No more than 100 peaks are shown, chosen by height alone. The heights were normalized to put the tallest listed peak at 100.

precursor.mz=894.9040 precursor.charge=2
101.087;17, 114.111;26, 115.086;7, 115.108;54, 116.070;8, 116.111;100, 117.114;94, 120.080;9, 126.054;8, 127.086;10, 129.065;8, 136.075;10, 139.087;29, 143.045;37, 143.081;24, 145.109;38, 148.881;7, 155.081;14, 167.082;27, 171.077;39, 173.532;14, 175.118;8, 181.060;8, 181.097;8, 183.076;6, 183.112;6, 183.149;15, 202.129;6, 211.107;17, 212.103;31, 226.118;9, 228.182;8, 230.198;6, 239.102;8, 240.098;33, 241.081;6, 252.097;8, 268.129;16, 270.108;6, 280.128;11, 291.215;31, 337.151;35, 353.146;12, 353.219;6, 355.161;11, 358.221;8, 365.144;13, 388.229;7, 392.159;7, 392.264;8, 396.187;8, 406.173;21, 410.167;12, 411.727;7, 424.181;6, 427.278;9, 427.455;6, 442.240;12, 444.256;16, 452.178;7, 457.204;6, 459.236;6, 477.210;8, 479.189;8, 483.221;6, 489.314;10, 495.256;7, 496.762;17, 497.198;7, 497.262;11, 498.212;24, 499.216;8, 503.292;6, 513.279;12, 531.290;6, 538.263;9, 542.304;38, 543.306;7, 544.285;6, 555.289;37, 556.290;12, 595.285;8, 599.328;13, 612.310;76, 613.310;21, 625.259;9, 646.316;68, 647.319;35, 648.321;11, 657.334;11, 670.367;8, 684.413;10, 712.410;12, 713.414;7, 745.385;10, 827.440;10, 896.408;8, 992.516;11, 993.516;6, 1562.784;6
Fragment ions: y1 +R = 175.118 | y3 +YC[+57.0215] = 498.212 | b2 +[+144.1021]-LE[+57.0215] = 444.256 | b3 +S = 531.290 | b4 +D = 646.316 | b5 +V = 745.385 | b3-H2O = 513.279 | a1 = 230.198 | a3 = 503.292 | immonium Y = 136.075 | tag ion = 145.109 | reporter ion = 114.111 | reporter ion = 115.108 | reporter ion = 116.111 | reporter ion = 117.114 | y3 isotope = 499.216 | b4 isotope = 647.319 | b4 2nd isotope = 648.321
Putative IDs:
1) [+144.1021]-LE[+57.0215]SDVSAQMEYC[+57.0215]R	40%

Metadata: The sample derives from Homo sapiens. Conditions of this sample: material: brain vessel tissue; groups in itraq mix: control and three intracranial aneurysm subgroups (pooled). The enzyme used for digestion was trypsin. Measured on LTQ Orbitrap (HCD).